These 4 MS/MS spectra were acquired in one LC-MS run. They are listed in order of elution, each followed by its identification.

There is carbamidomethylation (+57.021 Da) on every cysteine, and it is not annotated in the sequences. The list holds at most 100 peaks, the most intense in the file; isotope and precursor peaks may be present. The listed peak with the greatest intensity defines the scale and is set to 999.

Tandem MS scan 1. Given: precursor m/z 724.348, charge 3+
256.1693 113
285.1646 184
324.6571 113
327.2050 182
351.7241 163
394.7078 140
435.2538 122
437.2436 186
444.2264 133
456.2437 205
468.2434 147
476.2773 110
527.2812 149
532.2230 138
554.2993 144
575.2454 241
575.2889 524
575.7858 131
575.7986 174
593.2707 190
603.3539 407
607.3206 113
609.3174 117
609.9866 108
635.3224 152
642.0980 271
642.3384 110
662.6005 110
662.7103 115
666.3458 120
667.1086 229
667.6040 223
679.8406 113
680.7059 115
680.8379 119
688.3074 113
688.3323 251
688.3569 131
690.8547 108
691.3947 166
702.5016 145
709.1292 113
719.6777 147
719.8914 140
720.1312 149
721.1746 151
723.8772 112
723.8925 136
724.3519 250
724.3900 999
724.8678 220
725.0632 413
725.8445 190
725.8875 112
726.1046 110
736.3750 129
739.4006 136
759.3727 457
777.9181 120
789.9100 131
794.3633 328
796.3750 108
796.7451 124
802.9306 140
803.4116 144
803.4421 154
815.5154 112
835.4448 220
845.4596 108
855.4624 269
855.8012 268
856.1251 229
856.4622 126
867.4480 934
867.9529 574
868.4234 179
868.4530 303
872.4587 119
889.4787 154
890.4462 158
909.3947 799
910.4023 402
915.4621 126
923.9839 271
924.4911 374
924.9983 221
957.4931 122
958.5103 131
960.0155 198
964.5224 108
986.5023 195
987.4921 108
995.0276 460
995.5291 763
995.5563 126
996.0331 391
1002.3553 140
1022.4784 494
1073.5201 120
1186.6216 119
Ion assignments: 794.3633 -> y6; 909.3947 -> y7; 1022.4784 -> y8; 593.2707 -> y9(2+); 759.3727 -> b7; 872.4587 -> b8; 986.5023 -> b9; 324.6571 -> y5-NH3(2+); 724.3519 -> prec(3+); 910.4023 -> y7 M+1
Interpretation: LMNEAISINYIDETEYPR (0.90)
Monoisotopic mass: 2170.0252 Da

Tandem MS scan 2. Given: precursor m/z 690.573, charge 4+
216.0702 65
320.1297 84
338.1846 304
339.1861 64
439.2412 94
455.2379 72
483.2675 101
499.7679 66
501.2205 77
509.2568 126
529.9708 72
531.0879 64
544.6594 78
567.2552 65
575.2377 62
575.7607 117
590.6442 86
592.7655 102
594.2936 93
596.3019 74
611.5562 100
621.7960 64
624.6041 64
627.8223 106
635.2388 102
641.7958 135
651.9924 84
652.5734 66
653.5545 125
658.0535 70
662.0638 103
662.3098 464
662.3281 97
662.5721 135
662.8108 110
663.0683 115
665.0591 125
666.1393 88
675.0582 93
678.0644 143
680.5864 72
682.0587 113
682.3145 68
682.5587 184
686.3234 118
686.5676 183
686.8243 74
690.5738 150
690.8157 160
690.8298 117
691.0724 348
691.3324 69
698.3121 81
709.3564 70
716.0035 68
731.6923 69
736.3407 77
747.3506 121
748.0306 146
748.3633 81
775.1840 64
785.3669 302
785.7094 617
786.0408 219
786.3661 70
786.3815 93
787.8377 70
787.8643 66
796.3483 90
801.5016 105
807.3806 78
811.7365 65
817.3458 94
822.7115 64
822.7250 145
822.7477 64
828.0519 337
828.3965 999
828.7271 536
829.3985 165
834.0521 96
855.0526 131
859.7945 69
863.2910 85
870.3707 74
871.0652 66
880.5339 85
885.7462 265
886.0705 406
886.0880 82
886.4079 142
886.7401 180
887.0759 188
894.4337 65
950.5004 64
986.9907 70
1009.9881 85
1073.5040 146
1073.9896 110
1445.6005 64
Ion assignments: 338.1846 -> y2; 567.2552 -> y5; 455.2379 -> y8(2+); 594.2936 -> y10(2+); 747.3506 -> y19(3+); 785.3669 -> y20(3+); 828.0519 -> y21(3+); 635.2388 -> b5; 731.6923 -> b18(3+); 686.3234 -> prec-NH3(4+); 690.5738 -> prec(4+); 339.1861 -> y2 M+1; 690.8298 -> prec(4+) M+1
Interpretation: NYQNDGDSVYRLFYDTIKGGDYR (0.90)
Monoisotopic mass: 2758.2623 Da

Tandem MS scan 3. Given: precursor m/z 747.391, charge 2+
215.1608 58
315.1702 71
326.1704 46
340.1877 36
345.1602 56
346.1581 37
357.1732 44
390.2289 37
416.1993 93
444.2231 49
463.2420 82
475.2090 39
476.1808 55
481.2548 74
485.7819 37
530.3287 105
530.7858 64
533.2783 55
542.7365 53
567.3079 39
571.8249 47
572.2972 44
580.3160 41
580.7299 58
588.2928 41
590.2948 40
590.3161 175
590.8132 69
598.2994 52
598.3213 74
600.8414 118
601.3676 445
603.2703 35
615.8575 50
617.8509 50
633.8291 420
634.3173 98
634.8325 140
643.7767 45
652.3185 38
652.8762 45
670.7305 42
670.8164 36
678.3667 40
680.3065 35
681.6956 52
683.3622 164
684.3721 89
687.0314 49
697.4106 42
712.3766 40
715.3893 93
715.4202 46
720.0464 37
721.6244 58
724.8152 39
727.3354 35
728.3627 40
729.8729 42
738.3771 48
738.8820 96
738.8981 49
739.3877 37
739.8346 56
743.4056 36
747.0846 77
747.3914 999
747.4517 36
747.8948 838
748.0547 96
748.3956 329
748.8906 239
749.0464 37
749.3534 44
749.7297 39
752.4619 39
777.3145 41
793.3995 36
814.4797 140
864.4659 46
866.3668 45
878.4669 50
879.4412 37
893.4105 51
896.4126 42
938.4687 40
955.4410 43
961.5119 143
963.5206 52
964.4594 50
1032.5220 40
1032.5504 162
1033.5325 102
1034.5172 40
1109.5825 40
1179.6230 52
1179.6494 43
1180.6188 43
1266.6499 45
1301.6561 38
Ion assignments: 530.3287 -> y4; 601.3676 -> y5; 814.4797 -> y7; 961.5119 -> y8; 481.2548 -> y8(2+); 1032.5504 -> y9; 1179.6230 -> y10; 590.3161 -> y10(2+); 1266.6499 -> y11; 633.8291 -> y11(2+); 683.3622 -> y12(2+); 315.1702 -> b4; 533.2783 -> b6; 680.3065 -> b7; 893.4105 -> b9; 964.4594 -> b10; 444.2231 -> b5-H2O; 777.3145 -> b8-NH3; 1301.6561 -> b13-H2O; 715.3893 -> prec-CH4SO(2+); 738.3771 -> prec-H2O(2+); 738.8820 -> prec-NH3(2+); 747.3914 -> prec(2+); 590.8132 -> y10(2+) M+1; 739.3877 -> prec-NH3(2+) M+1; 747.8948 -> prec(2+) M+1; 748.3956 -> prec(2+) M+2; 748.8906 -> prec(2+) M+3; 1180.6188 -> y10 M+1
Interpretation: GAVSFAM[+15.9949]NVAEILR (0.99)
Monoisotopic mass: 1492.7708 Da

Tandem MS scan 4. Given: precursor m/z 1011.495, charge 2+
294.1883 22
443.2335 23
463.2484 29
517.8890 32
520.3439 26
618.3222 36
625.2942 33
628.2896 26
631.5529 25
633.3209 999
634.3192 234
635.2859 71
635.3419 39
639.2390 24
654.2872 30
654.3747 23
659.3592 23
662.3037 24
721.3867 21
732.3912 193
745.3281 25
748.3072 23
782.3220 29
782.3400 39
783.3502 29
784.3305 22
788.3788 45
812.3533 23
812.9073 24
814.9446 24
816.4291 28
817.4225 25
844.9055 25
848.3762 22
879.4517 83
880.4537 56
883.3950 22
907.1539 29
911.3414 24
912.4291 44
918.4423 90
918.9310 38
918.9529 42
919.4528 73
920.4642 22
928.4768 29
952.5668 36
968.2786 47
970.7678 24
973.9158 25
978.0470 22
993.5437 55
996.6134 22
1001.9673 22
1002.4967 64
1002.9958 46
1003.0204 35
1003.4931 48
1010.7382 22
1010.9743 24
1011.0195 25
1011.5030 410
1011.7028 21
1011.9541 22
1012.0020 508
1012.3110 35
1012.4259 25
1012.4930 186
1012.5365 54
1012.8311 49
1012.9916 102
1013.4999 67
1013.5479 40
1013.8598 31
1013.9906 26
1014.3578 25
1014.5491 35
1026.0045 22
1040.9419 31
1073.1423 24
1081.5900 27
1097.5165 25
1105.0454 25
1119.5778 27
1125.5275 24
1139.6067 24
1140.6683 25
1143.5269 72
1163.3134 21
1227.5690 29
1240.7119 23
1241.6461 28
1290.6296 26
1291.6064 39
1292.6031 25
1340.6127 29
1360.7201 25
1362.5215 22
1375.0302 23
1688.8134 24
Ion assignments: 633.3209 -> y6; 732.3912 -> y7; 879.4517 -> y8; 1139.6067 -> y10; 1688.8134 -> y15; 844.9055 -> y15(2+); 918.4423 -> y16(2+); 782.3400 -> b7; 883.3950 -> b8; 1143.5269 -> b10; 635.2859 -> b6-H2O; 1125.5275 -> b10-H2O; 1002.4967 -> prec-H2O(2+); 634.3192 -> y6 M+1; 783.3502 -> b7 M+1; 880.4537 -> y8 M+1; 1002.9958 -> prec-H2O(2+) M+1; 1003.4931 -> prec-H2O(2+) M+2
Interpretation: SVFDGFETFLFVPNSTSK (0.90)
Monoisotopic mass: 2020.9782 Da

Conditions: Proteins were subjected to digestion with trypsin. The data come from timsTOF Pro.